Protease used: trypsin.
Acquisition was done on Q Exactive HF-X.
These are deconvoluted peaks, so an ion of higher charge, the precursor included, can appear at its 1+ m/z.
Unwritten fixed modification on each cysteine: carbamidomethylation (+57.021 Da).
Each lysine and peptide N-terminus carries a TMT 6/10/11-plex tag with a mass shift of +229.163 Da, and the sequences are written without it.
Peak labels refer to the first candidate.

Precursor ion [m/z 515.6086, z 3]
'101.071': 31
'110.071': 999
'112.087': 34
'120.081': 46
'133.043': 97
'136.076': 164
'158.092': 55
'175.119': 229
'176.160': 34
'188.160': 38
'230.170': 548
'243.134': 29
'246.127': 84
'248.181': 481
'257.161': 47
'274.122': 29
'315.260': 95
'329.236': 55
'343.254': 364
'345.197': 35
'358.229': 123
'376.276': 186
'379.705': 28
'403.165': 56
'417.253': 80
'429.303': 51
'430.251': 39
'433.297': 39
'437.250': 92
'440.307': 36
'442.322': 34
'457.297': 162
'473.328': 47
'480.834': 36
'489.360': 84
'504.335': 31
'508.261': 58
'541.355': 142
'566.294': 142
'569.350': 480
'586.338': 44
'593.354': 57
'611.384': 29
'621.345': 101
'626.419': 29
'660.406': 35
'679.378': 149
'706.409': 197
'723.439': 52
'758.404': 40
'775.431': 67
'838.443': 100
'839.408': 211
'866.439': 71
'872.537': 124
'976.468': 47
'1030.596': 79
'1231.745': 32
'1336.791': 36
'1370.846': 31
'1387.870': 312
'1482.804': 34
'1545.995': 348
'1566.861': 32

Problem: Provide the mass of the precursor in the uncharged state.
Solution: Result 1543.804 Da; calc: (m/z − 1.00728) × 3.

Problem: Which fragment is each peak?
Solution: 110.071 H immonium, 112.087 R-NH3 immonium, 133.043 C(cam) immonium, 136.076 Y immonium, 158.092 y1-NH3, 175.119 y1, 230.170 intact tag, 243.134 internal IE, 246.127 internal CI-CO, 257.161 y2-NH3, 274.122 internal CI, 315.260 a1, 343.254 b1, 403.165 internal CIE, 437.250 y3, 440.307 b2, 541.355 a3, 566.294 y4, 569.350 b3, 679.378 y5, 706.409 b4, 838.443 a5, 839.408 y6, 866.439 b5, 976.468 y7

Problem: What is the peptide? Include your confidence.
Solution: LPEHCIEYVR
ID confidence: 99%
Not ruled out: nothing close

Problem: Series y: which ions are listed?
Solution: y1, y3, y4, y5, y6 and y7.

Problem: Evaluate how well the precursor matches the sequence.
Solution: Error +1.3 ppm vs. calculated m/z 515.6079.

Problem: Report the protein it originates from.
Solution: NEDD8-activating enzyme E1 catalytic subunit (UBA3, Q8TBC4), residues 245 to 254.